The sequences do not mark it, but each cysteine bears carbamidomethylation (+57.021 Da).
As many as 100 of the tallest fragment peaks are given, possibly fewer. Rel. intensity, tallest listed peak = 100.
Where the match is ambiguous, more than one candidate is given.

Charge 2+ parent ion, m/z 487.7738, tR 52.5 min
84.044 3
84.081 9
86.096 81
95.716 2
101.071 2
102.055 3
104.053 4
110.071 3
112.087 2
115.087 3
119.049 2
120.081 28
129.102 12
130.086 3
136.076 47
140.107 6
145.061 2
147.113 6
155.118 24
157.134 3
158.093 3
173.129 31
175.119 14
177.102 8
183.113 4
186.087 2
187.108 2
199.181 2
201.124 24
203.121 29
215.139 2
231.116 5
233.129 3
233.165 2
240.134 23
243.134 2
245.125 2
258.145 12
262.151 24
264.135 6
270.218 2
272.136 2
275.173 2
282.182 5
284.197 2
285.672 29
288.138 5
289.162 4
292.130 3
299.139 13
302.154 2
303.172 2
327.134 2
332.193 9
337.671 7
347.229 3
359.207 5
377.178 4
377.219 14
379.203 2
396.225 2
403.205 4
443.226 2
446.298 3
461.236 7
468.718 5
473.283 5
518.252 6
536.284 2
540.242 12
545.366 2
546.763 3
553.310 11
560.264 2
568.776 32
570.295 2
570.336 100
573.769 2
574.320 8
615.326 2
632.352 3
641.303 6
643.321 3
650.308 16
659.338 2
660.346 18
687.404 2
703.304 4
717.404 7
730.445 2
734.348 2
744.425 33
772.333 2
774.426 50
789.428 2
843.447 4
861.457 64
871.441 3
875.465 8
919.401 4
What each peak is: 175.12 (y1), 289.16 (y2), 473.28 (y3), 570.34 (y4), 285.67 (y4^2), 717.40 (y5), 359.21 (y5^2), 774.43 (y6), 861.46 (y7), 201.12 (b2), 258.15 (b3), 158.09 (y1-17), 272.14 (y2-17), 553.31 (y4-17), 379.20 (y6-17^2), 843.45 (y7-18), 183.11 (b2-18), 240.13 (b3-18), 173.13 (a2), 145.06 (SG internal), 282.18 (PK(+56.03) internal), 292.13 (SGF internal), 396.23 (PK(+56.03)N internal), 86.10 (L/I immonium), 112.09 (R-17 immonium), 120.08 (F immonium)
Candidates, best first:
  ISGFPK(+56.03)NR [moderate]
  LSGFPK(+56.03)NR [very weak]
Precursor neutral mass: 973.533 Da

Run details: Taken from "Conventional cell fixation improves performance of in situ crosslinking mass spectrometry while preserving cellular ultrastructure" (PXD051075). The study's record names Escherichia coli and Homo sapiens. Sample details: strain: A549; material: cells; treatment: no fixation; dose: 1 mM labeling reagent; time: 30 min labeling; medium: Ham's F-12K with 10% FBS. Protease used: trypsin. Note that the data were acquired on Orbitrap Eclipse with HCD fragmentation.